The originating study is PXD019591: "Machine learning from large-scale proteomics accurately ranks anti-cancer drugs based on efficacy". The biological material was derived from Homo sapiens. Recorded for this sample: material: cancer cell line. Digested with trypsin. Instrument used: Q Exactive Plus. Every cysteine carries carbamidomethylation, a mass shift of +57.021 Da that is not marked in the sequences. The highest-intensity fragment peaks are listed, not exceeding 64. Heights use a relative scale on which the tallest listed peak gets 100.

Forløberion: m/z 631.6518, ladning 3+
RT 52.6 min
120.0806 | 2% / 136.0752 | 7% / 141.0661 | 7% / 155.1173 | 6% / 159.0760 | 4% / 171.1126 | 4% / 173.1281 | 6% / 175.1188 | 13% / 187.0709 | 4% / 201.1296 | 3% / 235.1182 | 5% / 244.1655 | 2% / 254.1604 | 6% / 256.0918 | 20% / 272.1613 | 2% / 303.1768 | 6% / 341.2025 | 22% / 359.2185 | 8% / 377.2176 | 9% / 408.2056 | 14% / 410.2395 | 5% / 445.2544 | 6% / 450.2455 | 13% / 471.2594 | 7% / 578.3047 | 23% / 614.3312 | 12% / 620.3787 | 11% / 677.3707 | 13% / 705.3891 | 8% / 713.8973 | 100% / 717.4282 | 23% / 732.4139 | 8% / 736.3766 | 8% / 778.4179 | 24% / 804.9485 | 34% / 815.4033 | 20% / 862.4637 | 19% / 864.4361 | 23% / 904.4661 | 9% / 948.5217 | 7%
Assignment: ADS(+79.97)LPRPQGITVQFAGR 0.99
Modifications: phosphorylation on S3
Molecular formula: C79H130N25O27P
Calculated mass: 1891.9306 Da
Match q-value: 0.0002
Protein: Proline and serine-rich protein 2 (PROSER2, Q86WR7)
Protein's organism: Homo sapiens
Precursor neutral mass: 1891.934 Da
Peak annotations: 175.1188 [y1 +R], 303.1768 [y3 +AG], 450.2455 [y4 +F], 578.3047 [y5 +Q], 677.3707 [y6 +V], 778.4179 [y7 +T], 948.5217 [y9 +GI], 713.8973 [y13^2], 187.0709 [b2 +AD], 705.3891 [y13-NH3^2], 804.9485 [y15-H3PO4^2], 862.4637 [y16-H3PO4^2], 256.0918 [b3-H3PO4], 904.4661 [b9-H3PO4], 159.0760 [a2], 171.1126 [int(GI)], 254.1604 [int(PR)], 272.1613 [int(GIT)], 120.0806 [immonium F]